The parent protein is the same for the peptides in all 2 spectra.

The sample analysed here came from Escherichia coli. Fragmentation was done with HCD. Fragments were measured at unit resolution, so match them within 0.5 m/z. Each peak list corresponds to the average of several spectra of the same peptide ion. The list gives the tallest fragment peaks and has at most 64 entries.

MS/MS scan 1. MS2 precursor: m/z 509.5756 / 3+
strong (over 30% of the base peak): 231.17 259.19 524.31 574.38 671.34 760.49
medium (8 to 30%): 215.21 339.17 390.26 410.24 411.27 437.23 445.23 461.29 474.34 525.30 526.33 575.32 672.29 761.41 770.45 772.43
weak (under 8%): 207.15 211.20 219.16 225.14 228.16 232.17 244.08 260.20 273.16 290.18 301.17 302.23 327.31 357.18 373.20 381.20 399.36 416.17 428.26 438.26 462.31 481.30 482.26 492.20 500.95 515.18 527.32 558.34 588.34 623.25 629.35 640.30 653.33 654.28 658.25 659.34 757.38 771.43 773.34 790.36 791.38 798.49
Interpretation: ELNADDVVFSFDR 99%
Peak labels:
671.34	y5
524.31	y4
672.29	y5 isotope
339.17	b3-H2O
770.45	y6
437.23	y3
410.24	b4-H2O
215.21	a2
658.25	b6
771.43	y6 isotope
640.30	b6-H2O
757.38	b7
225.14	b2-H2O
273.16	y2-NH3
654.28	y5-NH3
653.33	y5-H2O
428.26	b4
438.26	y3 isotope
357.18	b3
659.34	b6 isotope
290.18	y2

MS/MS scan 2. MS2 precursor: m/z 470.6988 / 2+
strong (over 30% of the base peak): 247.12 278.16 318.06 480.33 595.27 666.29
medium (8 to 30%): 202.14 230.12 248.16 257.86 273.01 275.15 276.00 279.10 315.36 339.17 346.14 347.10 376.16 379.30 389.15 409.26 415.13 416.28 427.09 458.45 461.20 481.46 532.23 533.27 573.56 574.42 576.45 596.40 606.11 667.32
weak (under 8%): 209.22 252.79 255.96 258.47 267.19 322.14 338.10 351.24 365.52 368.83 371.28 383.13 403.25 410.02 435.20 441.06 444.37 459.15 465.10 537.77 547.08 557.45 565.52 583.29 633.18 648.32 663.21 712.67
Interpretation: E[Glu->pyro-Glu]YADAMMK 99%
Peak labels:
247.12	a2
595.27	y5
480.33	y4
666.29	y6
278.16	y2
318.06	a3
461.20	b4
481.46	y4 isotope
596.40	y5 isotope
532.23	b5
346.14	b3
409.26	y3
667.32	y6 isotope
275.15	b2
648.32	y6-H2O
663.21	b6

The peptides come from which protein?
Dipeptide-binding protein (dppA, P23847).

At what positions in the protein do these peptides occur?
ELNADDVVFSFDR (112-124), EYADAMMK (189-196).

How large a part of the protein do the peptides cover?
The peptides cover 21 of the 535 residues, i.e. 4%.